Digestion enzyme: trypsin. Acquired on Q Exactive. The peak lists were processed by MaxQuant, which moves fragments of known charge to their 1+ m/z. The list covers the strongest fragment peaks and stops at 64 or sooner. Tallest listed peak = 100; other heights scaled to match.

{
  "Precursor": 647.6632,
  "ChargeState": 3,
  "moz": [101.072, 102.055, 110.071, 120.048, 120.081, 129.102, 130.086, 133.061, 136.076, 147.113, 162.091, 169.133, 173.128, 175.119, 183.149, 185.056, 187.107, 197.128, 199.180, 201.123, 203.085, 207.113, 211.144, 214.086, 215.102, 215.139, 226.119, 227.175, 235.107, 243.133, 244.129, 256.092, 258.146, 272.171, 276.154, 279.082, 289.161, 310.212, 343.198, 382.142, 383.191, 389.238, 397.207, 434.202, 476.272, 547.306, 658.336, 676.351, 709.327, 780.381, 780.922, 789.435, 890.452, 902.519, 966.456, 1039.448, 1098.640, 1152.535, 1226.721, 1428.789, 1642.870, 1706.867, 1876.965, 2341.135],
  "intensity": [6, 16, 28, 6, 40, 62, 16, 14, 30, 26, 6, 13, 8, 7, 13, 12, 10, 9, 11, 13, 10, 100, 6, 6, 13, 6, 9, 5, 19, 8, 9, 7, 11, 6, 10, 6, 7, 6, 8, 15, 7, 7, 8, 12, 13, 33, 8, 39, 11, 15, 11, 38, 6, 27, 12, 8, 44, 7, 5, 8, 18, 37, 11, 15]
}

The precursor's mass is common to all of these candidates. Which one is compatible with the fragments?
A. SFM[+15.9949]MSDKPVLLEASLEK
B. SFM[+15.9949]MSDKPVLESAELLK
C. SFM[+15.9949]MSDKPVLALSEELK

A

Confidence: 0.95
Fragment annotation: Imm-E = 102.055, Imm-F = 120.081, y1-18 = 129.102, y1-17 = 130.086, y1 = 147.113, int(PV-28) = 169.133, int(SL-28) = 173.128, int(PV) = 197.128, int(LL-28) = 199.180, int(SL) = 201.123, a2 = 207.113, int(LE-28) = 215.139, int(LL) = 227.175, b2 = 235.107, int(LE) = 243.133, int(DK) = 244.129, y2-18 = 258.146, y2 = 276.154, int(M[+15.9949]M) = 279.082, int(PVL) = 310.212, b3 = 382.142, y3 = 389.238, y4 = 476.272, y5 = 547.306, y6-18 = 658.336, y6 = 676.351, y7 = 789.435, y8 = 902.519, b9 = 1039.448, y10 = 1098.640, b10 = 1152.535, y11 = 1226.721, y13 = 1428.789, y15-64 = 1642.870, y15 = 1706.867